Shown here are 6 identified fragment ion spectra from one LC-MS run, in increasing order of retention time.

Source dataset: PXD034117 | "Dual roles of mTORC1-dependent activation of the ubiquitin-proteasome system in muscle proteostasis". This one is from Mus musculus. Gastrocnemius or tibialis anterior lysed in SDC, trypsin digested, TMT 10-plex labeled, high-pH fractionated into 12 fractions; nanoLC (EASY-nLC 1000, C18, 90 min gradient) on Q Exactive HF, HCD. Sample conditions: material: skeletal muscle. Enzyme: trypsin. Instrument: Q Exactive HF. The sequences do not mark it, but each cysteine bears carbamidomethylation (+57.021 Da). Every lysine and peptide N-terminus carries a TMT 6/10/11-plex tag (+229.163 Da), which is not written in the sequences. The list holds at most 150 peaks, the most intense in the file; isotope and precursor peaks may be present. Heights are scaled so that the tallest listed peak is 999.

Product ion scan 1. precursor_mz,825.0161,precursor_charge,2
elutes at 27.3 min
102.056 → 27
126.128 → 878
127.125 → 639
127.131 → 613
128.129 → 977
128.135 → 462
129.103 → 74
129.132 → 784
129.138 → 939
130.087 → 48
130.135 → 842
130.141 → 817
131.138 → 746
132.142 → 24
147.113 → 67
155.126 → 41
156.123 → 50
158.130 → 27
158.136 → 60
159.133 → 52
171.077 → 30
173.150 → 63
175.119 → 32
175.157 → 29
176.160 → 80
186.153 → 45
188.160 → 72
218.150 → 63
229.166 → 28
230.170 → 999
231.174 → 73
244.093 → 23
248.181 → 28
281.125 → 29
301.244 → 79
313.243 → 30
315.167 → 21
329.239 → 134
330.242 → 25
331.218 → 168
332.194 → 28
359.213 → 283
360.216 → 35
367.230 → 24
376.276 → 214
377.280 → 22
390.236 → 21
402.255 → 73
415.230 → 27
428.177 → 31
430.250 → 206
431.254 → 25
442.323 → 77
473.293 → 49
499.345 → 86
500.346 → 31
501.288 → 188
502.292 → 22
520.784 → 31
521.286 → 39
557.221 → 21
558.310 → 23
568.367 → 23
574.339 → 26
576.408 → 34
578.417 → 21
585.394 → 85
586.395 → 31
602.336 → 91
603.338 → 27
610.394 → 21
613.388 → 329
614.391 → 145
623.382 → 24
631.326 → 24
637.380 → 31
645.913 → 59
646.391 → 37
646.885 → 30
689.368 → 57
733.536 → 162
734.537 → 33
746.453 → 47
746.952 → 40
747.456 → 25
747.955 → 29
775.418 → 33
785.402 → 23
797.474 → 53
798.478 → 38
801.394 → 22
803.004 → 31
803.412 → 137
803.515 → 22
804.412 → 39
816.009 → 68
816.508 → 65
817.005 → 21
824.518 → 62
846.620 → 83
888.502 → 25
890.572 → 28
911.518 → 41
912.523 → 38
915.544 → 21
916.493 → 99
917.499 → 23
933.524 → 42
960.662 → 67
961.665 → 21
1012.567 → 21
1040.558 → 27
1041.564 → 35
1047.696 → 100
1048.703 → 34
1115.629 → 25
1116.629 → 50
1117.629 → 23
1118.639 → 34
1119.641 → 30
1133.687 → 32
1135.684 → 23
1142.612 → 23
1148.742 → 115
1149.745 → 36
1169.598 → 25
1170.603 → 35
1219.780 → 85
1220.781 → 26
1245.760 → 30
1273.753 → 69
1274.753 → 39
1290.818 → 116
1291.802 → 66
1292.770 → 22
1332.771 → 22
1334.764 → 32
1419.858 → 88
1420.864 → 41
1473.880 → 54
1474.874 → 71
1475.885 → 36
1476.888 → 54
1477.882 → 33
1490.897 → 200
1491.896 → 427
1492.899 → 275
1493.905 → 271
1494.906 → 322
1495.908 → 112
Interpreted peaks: 376.276 -> y1 | 733.536 -> y2 | 846.620 -> y3 | 960.662 -> y4 | 1047.696 -> y5 | 1148.742 -> y6 | 1219.780 -> y7 | 610.394 -> y7++ | 1290.818 -> y8 | 645.913 -> y8++ | 359.213 -> b1 | 430.250 -> b2 | 501.288 -> b3 | 602.336 -> b4 | 689.368 -> b5 | 803.412 -> b6 | 916.493 -> b7 | 1273.753 -> b8 | 637.380 -> b8++ | 785.402 -> b6-H2O | 331.218 -> a1 | 402.255 -> a2 | 473.293 -> a3 | 574.339 -> a4 | 775.418 -> a6 | 888.502 -> a7 | 1245.760 -> a8 | 816.009 -> prec-H2O++ | 315.167 -> internal SNL | 585.394 -> internal NLK | 102.056 -> imm. E | 230.170 -> tag ion | 126.128 -> reporter ion | 127.125 -> reporter ion | 127.131 -> reporter ion | 128.129 -> reporter ion | 128.135 -> reporter ion | 129.132 -> reporter ion | 129.138 -> reporter ion | 130.135 -> reporter ion | 130.141 -> reporter ion | 131.138 -> reporter ion | 132.142 -> reporter ion iso1 | 231.174 -> tag ion iso1 | 360.216 -> b1 iso1 | 377.280 -> y1 iso1 | 431.254 -> b2 iso1 | 502.292 -> b3 iso1 | 586.395 -> internal NLK iso1 | 603.338 -> b4 iso1 | 734.537 -> y2 iso1 | 804.412 -> b6 iso1 | 816.508 -> prec-H2O++ iso1 | 817.005 -> prec-H2O++ iso2 | 917.499 -> b7 iso1 | 961.665 -> y4 iso1 | 1048.703 -> y5 iso1 | 1149.745 -> y6 iso1 | 1220.781 -> y7 iso1 | 1274.753 -> b8 iso1
Candidates, best first:
  EAATSNLKK | confident, 99%
Modified residues: only the fixed ones | Protein: Serine/threonine-protein phosphatase 2A 65 kDa regulatory subunit A alpha isoform (Ppp2r1a, Q76MZ3) | Protein positions: 460-468

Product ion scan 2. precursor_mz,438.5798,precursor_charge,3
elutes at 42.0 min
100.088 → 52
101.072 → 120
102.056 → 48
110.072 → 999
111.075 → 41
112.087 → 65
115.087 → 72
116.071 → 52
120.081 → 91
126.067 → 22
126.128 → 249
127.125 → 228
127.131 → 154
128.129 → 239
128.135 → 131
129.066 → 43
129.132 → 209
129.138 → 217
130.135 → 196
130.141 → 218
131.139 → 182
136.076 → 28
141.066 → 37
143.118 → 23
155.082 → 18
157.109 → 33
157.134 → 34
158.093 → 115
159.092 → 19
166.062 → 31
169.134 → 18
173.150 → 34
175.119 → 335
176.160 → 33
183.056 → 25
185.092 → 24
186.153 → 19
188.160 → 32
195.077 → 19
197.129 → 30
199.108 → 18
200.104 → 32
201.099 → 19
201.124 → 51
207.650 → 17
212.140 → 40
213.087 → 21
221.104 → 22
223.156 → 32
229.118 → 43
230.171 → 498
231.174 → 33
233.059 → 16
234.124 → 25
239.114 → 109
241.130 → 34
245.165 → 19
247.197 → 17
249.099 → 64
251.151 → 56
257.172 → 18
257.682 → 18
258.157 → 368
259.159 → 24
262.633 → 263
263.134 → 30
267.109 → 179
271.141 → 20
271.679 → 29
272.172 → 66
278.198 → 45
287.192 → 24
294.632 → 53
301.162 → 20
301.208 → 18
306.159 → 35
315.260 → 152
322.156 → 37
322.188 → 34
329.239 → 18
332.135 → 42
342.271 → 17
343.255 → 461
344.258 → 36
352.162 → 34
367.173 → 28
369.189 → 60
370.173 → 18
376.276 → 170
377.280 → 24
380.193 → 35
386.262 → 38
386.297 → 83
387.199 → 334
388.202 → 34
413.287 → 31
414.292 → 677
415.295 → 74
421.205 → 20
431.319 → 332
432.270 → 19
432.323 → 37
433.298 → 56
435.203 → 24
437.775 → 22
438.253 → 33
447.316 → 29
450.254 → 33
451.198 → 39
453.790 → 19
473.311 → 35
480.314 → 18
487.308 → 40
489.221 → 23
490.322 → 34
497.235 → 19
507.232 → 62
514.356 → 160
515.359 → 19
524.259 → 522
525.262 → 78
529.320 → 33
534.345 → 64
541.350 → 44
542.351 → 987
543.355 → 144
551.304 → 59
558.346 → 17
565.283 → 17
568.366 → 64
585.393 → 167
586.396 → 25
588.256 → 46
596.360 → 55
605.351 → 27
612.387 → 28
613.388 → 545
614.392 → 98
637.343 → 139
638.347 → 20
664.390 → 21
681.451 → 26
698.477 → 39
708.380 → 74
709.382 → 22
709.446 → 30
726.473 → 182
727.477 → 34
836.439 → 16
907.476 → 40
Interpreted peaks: 175.119 -> y1 | 322.156 -> y2 | 451.198 -> y3 | 588.256 -> y4 | 294.632 -> y4++ | 343.255 -> b1 | 414.292 -> b2 | 542.351 -> b3 | 613.388 -> b4 | 726.473 -> b5 | 432.270 -> b6++ | 157.109 -> y1-H2O | 158.093 -> y1-NH3 | 258.157 -> y2-CH4SO | 387.199 -> y3-CH4SO | 524.259 -> y4-CH4SO | 262.633 -> y4-CH4SO++ | 637.343 -> y5-CH4SO | 708.380 -> y6-CH4SO | 836.439 -> y7-CH4SO | 907.476 -> y8-CH4SO | 596.360 -> b4-NH3 | 709.446 -> b5-NH3 | 315.260 -> a1 | 386.297 -> a2 | 514.356 -> a3 | 585.393 -> a4 | 698.477 -> a5 | 200.104 -> internal AQ | 223.156 -> internal LH-CO | 239.114 -> internal HE-CO | 249.099 -> internal HE-H2O | 251.151 -> internal LH | 267.109 -> internal HE | 271.141 -> internal AQA | 322.188 -> internal ALH | 380.193 -> internal LHE | 101.072 -> imm. Q | 102.056 -> imm. E | 110.072 -> imm. H | 112.087 -> imm. R-NH3 | 230.171 -> tag ion | 126.128 -> reporter ion | 127.125 -> reporter ion | 127.131 -> reporter ion | 128.129 -> reporter ion | 128.135 -> reporter ion | 129.132 -> reporter ion | 129.138 -> reporter ion | 130.135 -> reporter ion | 130.141 -> reporter ion | 131.139 -> reporter ion | 111.075 -> imm. H iso1 | 231.174 -> tag ion iso1 | 259.159 -> y2-CH4SO iso1 | 263.134 -> y4-CH4SO++ iso1 | 344.258 -> b1 iso1 | 388.202 -> y3-CH4SO iso1 | 415.295 -> b2 iso1 | 515.359 -> a3 iso1 | 525.262 -> y4-CH4SO iso1 | 543.355 -> b3 iso1 | 586.396 -> a4 iso1 | 614.392 -> b4 iso1 | 638.347 -> y5-CH4SO iso1 | 709.382 -> y6-CH4SO iso1 | 727.477 -> b5 iso1
Candidates, best first:
  LAQALHEM(+15.99)R | confident, 99%
Modified residues: oxidation on M8 | Protein: Lamin-B1 (Lmnb1, P14733) | Protein positions: 243-251

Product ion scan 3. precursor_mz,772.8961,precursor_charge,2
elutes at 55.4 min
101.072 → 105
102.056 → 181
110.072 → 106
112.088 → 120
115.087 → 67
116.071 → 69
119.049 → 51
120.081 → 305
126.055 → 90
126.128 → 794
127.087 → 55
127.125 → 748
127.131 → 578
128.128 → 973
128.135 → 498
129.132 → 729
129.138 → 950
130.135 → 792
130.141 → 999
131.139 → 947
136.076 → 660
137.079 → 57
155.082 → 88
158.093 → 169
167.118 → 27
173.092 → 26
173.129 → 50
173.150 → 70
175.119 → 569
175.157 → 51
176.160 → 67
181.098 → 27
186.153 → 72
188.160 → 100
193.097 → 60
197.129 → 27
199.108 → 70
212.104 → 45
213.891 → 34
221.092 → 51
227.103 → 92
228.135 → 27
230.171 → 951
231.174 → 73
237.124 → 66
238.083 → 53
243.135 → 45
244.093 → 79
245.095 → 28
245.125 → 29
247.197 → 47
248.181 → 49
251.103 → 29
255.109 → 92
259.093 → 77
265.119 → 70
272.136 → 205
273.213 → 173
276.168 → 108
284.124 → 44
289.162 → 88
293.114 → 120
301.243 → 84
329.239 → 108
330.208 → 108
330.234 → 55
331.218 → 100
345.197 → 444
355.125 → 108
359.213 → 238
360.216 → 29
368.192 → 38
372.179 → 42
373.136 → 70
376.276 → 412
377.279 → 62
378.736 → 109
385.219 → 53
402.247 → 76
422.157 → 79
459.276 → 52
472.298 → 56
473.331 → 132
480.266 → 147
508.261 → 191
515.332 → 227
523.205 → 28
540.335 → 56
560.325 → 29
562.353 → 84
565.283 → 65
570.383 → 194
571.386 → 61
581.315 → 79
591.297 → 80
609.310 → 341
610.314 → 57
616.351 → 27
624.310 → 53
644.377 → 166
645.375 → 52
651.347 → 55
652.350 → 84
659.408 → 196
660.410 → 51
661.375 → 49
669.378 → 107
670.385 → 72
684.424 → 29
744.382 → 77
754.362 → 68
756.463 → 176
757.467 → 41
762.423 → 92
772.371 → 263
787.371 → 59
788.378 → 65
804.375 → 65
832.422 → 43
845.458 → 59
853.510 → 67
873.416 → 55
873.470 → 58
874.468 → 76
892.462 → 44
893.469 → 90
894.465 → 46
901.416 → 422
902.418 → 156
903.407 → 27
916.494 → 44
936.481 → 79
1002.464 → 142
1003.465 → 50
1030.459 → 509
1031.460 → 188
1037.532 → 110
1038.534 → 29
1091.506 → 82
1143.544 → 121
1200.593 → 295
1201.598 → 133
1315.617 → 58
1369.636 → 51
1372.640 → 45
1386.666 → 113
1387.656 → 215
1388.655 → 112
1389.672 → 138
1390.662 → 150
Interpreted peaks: 175.119 -> y1 | 289.162 -> y2 | 402.247 -> y3 | 515.332 -> y4 | 644.377 -> y5 | 936.481 -> y7 | 1037.532 -> y8 | 1200.593 -> y9 | 345.197 -> b1 | 508.261 -> b2 | 609.310 -> b3 | 901.416 -> b5 | 1030.459 -> b6 | 1143.544 -> b7 | 158.093 -> y1-NH3 | 272.136 -> y2-NH3 | 385.219 -> y3-NH3 | 591.297 -> b3-H2O | 754.362 -> b4-H2O | 480.266 -> a2 | 581.315 -> a3 | 873.416 -> a5 | 1002.464 -> a6 | 372.179 -> internal EEL | 422.157 -> internal YEE | 523.205 -> internal TYEE | 102.056 -> imm. E | 112.088 -> imm. R-NH3 | 136.076 -> imm. Y | 230.171 -> tag ion | 126.128 -> reporter ion | 127.125 -> reporter ion | 127.131 -> reporter ion | 128.128 -> reporter ion | 128.135 -> reporter ion | 129.132 -> reporter ion | 129.138 -> reporter ion | 130.135 -> reporter ion | 130.141 -> reporter ion | 131.139 -> reporter ion | 137.079 -> imm. Y iso1 | 231.174 -> tag ion iso1 | 610.314 -> b3 iso1 | 645.375 -> y5 iso1 | 902.418 -> b5 iso1 | 1003.465 -> a6 iso1 | 1031.460 -> b6 iso1 | 1038.534 -> y8 iso1 | 1201.598 -> y9 iso1
Candidates, best first:
  DYTYEELLNR | confident, 99%
Modified residues: only the fixed ones | Protein: Eukaryotic translation initiation factor 2 subunit 2 (Eif2s2, Q99L45) | Protein positions: 171-180
Probable second peptide in the scan: TQTTTM(+15.99)ATGPEVPPPWK, charge 3, m/z 772.75; its peaks: 376.276 -> y1 | 459.276 -> b2 | 560.325 -> b3 | 562.353 -> y2 | 659.408 -> y3 | 661.375 -> b4 | 756.463 -> y4 | 762.423 -> b5 | 853.510 -> y5

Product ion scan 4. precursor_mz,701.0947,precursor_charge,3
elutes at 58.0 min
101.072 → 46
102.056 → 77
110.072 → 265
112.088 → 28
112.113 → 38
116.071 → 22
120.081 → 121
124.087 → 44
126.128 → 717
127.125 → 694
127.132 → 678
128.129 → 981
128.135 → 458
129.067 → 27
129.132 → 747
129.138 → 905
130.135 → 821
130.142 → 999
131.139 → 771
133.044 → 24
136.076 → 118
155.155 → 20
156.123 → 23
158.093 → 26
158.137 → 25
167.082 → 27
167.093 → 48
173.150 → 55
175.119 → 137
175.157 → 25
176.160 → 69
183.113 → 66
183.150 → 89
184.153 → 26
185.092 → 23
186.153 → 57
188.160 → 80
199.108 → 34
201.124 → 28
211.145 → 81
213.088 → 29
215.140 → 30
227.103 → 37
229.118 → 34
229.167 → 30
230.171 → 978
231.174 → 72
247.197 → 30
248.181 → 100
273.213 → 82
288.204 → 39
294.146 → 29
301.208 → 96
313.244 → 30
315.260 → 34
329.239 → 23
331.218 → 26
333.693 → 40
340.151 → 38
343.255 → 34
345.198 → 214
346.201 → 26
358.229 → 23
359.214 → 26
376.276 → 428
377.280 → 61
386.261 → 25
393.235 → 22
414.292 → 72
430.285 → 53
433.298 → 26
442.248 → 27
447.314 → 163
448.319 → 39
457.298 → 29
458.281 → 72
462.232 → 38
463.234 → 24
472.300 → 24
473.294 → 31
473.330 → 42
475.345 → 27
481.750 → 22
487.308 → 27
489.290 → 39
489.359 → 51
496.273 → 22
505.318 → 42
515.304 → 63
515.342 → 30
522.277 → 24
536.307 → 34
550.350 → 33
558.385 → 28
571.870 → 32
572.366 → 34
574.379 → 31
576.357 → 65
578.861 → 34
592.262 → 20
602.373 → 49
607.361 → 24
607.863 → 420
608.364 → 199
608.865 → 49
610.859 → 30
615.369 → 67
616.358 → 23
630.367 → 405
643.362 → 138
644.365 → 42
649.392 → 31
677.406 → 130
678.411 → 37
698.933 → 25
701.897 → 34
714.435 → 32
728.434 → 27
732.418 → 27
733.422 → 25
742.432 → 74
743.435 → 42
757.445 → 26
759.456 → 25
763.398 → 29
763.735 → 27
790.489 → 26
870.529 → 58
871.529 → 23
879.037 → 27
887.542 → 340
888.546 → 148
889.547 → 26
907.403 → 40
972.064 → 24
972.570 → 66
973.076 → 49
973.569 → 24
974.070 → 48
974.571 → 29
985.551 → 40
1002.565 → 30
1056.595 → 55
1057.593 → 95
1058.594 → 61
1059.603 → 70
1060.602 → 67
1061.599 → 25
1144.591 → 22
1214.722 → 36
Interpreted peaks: 376.276 -> y1 | 447.314 -> y2 | 576.357 -> y3 | 677.406 -> y4 | 790.489 -> y5 | 887.542 -> y6 | 1002.565 -> y7 | 879.037 -> y12++ | 345.198 -> b1 | 458.281 -> b2 | 515.304 -> b3 | 643.362 -> b4 | 742.432 -> b5 | 550.350 -> b6++ | 1214.722 -> b7 | 607.863 -> b7++ | 985.551 -> y7-NH3 | 430.285 -> a2 | 487.308 -> a3 | 615.369 -> a4 | 714.435 -> a5 | 572.366 -> internal VKD | 101.072 -> imm. Q | 102.056 -> imm. E | 230.171 -> tag ion | 126.128 -> reporter ion | 127.125 -> reporter ion | 127.132 -> reporter ion | 128.129 -> reporter ion | 128.135 -> reporter ion | 129.132 -> reporter ion | 129.138 -> reporter ion | 130.135 -> reporter ion | 130.142 -> reporter ion | 131.139 -> reporter ion | 231.174 -> tag ion iso1 | 346.201 -> b1 iso1 | 377.280 -> y1 iso1 | 448.319 -> y2 iso1 | 608.364 -> b7++ iso1 | 608.865 -> b7++ iso2 | 644.365 -> b4 iso1 | 678.411 -> y4 iso1 | 743.435 -> b5 iso1 | 888.546 -> y6 iso1 | 889.547 -> y6 iso2
Candidates, best first:
  DLGQVKDPLTEAK | fairly confident, 90%
Modified residues: only the fixed ones | Protein: A-kinase anchor protein 9 (Akap9, Q70FJ1) | Protein positions: 2635-2647

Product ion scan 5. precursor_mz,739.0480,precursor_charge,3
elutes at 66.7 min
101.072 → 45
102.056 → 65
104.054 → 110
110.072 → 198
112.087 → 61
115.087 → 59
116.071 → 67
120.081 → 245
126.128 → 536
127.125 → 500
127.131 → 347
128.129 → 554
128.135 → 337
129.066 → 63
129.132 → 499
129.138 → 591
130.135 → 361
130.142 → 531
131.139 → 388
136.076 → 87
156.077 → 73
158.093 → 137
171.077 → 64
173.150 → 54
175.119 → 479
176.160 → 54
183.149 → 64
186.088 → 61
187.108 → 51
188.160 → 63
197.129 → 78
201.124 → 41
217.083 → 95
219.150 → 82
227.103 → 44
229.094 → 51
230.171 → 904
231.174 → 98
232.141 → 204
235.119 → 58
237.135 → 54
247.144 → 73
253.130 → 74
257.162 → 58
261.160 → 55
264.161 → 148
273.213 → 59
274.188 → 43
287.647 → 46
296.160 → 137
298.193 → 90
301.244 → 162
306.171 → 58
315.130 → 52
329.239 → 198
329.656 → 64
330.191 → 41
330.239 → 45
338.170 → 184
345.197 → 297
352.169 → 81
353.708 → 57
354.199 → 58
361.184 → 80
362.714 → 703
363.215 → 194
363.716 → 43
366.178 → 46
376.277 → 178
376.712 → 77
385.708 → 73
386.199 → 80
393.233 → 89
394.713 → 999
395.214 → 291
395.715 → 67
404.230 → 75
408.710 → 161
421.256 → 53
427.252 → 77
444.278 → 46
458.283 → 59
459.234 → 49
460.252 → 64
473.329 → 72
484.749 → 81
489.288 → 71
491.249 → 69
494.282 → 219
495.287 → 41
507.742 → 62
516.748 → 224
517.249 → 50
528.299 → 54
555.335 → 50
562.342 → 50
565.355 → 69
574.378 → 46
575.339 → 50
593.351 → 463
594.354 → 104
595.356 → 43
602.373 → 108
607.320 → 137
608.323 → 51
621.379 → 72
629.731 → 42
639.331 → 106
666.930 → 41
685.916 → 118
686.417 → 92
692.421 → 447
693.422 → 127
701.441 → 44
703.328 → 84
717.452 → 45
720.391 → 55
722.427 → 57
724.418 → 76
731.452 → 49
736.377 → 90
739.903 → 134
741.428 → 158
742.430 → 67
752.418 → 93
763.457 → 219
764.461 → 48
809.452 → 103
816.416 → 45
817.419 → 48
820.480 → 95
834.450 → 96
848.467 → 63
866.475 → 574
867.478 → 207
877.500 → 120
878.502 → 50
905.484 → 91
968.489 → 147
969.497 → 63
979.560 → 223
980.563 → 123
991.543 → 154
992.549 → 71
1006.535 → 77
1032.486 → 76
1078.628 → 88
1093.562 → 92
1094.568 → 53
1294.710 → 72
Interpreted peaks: 175.119 -> y1 | 232.141 -> y2 | 361.184 -> y3 | 460.252 -> y4 | 607.320 -> y5 | 834.450 -> y7 | 905.484 -> y8 | 1006.535 -> y9 | 1093.562 -> y10 | 393.233 -> b1 | 494.282 -> b2 | 593.351 -> b3 | 692.421 -> b4 | 763.457 -> b5 | 820.480 -> b6 | 877.500 -> b7 | 991.543 -> b8 | 158.093 -> y1-NH3 | 817.419 -> y7-NH3 | 575.339 -> b3-H2O | 565.355 -> a3 | 186.088 -> internal AGG | 229.094 -> internal GGN | 102.056 -> imm. E | 104.054 -> imm. M | 112.087 -> imm. R-NH3 | 120.081 -> imm. F | 136.076 -> imm. Y | 230.171 -> tag ion | 126.128 -> reporter ion | 127.125 -> reporter ion | 127.131 -> reporter ion | 128.129 -> reporter ion | 128.135 -> reporter ion | 129.132 -> reporter ion | 129.138 -> reporter ion | 130.135 -> reporter ion | 130.142 -> reporter ion | 131.139 -> reporter ion | 231.174 -> tag ion iso1 | 495.287 -> b2 iso1 | 594.354 -> b3 iso1 | 595.356 -> b3 iso2 | 608.323 -> y5 iso1 | 693.422 -> b4 iso1 | 764.461 -> b5 iso1 | 878.502 -> b7 iso1 | 992.549 -> b8 iso1 | 1094.568 -> y10 iso1
Candidates, best first:
  YTVVAGGNMSTANLFVEGR | fairly confident, 90%
Modified residues: only the fixed ones | Protein: Titin (Ttn, A2ASS6) | Protein positions: 3133-3151

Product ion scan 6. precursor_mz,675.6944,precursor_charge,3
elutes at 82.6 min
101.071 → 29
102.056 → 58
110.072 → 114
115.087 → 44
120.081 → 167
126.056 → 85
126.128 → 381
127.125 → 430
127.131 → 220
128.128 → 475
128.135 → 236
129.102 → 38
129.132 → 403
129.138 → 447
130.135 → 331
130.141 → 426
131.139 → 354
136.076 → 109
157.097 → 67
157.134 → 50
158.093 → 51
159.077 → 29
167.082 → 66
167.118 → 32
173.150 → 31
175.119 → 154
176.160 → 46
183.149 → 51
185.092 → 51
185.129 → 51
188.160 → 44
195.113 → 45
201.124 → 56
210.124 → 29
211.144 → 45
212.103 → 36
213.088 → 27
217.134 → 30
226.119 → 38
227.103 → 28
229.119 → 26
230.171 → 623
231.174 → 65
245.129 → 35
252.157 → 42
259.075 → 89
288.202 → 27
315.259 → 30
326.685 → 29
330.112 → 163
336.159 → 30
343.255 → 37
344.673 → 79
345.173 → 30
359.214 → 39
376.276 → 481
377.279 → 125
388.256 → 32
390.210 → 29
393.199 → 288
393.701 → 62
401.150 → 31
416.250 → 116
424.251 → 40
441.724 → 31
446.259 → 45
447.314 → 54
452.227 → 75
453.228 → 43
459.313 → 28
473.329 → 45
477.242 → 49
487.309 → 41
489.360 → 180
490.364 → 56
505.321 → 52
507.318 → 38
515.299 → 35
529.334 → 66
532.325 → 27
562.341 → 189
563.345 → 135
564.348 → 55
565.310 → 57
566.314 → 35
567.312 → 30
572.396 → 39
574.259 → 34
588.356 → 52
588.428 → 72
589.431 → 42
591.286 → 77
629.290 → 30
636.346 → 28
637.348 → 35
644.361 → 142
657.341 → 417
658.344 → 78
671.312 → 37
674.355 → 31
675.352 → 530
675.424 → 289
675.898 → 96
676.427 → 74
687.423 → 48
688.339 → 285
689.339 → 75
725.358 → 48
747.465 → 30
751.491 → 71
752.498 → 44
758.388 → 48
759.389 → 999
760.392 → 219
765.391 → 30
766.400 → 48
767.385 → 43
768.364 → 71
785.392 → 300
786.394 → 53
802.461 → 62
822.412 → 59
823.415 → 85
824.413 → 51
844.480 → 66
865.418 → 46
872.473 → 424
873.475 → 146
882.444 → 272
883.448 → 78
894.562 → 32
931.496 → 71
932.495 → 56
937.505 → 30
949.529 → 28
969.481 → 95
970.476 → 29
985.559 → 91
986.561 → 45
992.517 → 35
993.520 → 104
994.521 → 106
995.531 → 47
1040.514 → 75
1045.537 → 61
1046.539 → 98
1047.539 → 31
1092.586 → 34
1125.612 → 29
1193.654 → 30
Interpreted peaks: 175.119 -> y1 | 390.210 -> y4 | 477.242 -> y5 | 591.286 -> y6 | 688.339 -> y7 | 344.673 -> y7++ | 785.392 -> y8 | 393.199 -> y8++ | 882.444 -> y9 | 441.724 -> y9++ | 969.481 -> y10 | 1040.514 -> y11 | 416.250 -> b1 | 529.334 -> b2 | 644.361 -> b3 | 759.389 -> b4 | 872.473 -> b5 | 985.559 -> b6 | 158.093 -> y1-NH3 | 574.259 -> y6-NH3 | 671.312 -> y7-NH3 | 336.159 -> y7-NH3++ | 767.385 -> y8-H2O | 768.364 -> y8-NH3 | 865.418 -> y9-NH3 | 1125.612 -> b8-H2O | 388.256 -> a1 | 844.480 -> a5 | 157.097 -> internal SP-CO | 157.134 -> internal LA-CO | 159.077 -> internal AS | 167.082 -> internal SP-H2O | 167.118 -> internal PP-CO | 185.092 -> internal SP | 185.129 -> internal LA | 195.113 -> internal PP | 201.124 -> internal LD-CO | 212.103 -> internal PN | 229.119 -> internal LD | 230.171 -> tag ion | 126.128 -> reporter ion | 127.125 -> reporter ion | 127.131 -> reporter ion | 128.128 -> reporter ion | 128.135 -> reporter ion | 129.132 -> reporter ion | 129.138 -> reporter ion | 130.135 -> reporter ion | 130.141 -> reporter ion | 131.139 -> reporter ion | 231.174 -> tag ion iso1 | 345.173 -> y7++ iso1 | 393.701 -> y8++ iso1 | 689.339 -> y7 iso1 | 760.392 -> b4 iso1 | 786.394 -> y8 iso1 | 873.475 -> b5 iso1 | 883.448 -> y9 iso1 | 986.561 -> b6 iso1
Candidates, best first:
  WLDDLLASPPPNSGSAR | confident, 99%
Modified residues: only the fixed ones | Protein: 182 kDa tankyrase-1-binding protein (Tnks1bp1, P58871) | Protein positions: 685-701